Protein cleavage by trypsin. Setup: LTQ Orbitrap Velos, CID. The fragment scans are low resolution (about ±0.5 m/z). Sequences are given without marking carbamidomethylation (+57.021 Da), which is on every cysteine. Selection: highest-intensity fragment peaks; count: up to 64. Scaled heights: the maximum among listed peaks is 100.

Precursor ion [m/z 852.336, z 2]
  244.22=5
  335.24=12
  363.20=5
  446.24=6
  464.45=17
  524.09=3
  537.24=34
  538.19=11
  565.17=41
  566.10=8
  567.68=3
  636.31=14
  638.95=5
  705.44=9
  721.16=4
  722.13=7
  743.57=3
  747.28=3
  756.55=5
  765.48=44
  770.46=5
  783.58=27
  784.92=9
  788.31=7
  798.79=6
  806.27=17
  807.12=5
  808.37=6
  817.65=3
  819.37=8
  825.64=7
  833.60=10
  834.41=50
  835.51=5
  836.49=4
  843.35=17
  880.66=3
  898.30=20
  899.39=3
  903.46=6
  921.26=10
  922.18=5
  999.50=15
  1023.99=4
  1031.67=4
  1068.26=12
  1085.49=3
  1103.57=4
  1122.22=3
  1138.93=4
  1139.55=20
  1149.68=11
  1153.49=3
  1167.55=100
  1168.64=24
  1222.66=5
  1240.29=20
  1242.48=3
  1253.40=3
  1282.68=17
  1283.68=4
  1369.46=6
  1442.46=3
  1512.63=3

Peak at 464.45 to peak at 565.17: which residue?
Subtraction gives 100.72, which matches the residue mass of threonine (T) (101.05).

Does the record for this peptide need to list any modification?
No, there is none to report.

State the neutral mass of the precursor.
The m/z less the proton mass (1.00728), all multiplied by 2, is 1702.657 Da.

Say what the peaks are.
y2 +CR: 335.24
y3 +E: 464.45
y4 +T: 565.17
y5 +A: 636.31
y6 +F: 783.58
y7 +D: 898.30
y8 +T: 999.50
y10 +PA: 1167.55
y11 +D: 1282.68
y12++ +C: 722.13
y13++ +S: 765.48
b5: 537.24
b7 +PA: 705.44
b8 +T: 806.27
b9 +D: 921.26
b10 +F: 1068.26
b11 +A: 1139.55
b12 +T: 1240.29
b13 +E: 1369.46
y3-H2O: 446.24
y10-H2O: 1149.68
b3-H2O: 244.22
b8-H2O: 788.31
b9-H2O: 903.46
b12-H2O: 1222.66
prec-H2O++: 843.35
b5 M+1: 538.19
y4 M+1: 566.10
b8 M+1: 807.12
y7 M+1: 899.39
b9 M+1: 922.18
y10 M+1: 1168.64
y11 M+1: 1283.68

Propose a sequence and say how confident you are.
  SSSCDPATDFATECR: near certain

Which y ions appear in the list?
y2, y3, y4, y5, y6, y7, y8, y10, y11, y12 and y13.

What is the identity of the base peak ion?
The identity of the m/z 1167.55 peak is y10: the last 10 residues (PATDFATECR), charge 1+.

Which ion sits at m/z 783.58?
Ion: y6. m/z: 783.58. Corresponds to the last 6 residues (FATECR), charge 1+.

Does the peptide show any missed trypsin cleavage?
It has none.